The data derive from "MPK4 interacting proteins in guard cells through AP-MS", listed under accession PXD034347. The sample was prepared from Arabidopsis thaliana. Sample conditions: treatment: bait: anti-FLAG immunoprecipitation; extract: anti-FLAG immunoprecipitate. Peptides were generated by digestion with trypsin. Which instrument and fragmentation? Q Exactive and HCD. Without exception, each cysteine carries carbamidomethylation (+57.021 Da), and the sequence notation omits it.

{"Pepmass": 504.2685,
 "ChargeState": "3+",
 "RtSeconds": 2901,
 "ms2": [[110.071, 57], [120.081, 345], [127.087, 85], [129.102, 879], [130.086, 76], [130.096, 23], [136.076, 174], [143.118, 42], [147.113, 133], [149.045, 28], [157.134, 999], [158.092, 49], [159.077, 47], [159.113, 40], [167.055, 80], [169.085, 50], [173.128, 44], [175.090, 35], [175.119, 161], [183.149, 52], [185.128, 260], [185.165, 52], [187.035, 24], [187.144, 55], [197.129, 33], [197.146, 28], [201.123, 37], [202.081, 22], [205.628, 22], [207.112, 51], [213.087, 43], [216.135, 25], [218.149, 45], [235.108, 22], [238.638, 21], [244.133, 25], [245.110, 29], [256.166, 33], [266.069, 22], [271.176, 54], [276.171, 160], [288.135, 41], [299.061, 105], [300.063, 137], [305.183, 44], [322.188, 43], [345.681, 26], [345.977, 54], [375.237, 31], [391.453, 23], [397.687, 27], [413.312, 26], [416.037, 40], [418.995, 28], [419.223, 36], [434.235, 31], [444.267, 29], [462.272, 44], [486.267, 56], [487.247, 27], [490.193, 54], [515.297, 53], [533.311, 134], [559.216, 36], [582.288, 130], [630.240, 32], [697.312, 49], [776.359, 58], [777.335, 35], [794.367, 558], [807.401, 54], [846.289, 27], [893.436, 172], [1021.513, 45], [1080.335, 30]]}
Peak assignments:
ion	m/z
y1+	147.113
y2+	218.149
y3+	305.183
y4+	419.223
y5+	582.288
y6+	697.312
y7+	794.367
y7++	397.687
y8+	893.436
b2+	185.128
b3+	256.166
y1-H2O+	129.102
y1-NH3+	130.086
y2-NH3+	201.123
y7-H2O+	776.359
y7-NH3+	777.335
a2+	157.134
AS internal	159.077
VP internal	197.129
NS internal	202.081
SF-CO internal	207.112
PD internal	213.087
SF internal	235.108
FK internal	276.171
FKV internal	375.237
SFKV internal	462.272
PDYN internal	490.193
F immonium	120.081
Y immonium	136.076
Sequence: AIASFKVPDYNSAK (0.99)
Modified residues: none; Formula: C69H107N17O21; Calculated monoisotopic mass: 1509.7827 Da; Matched intensity: 68%; Bond coverage: 10 of 13; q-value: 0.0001; Order not fixed by the main ion series: A1-I2, S4-K6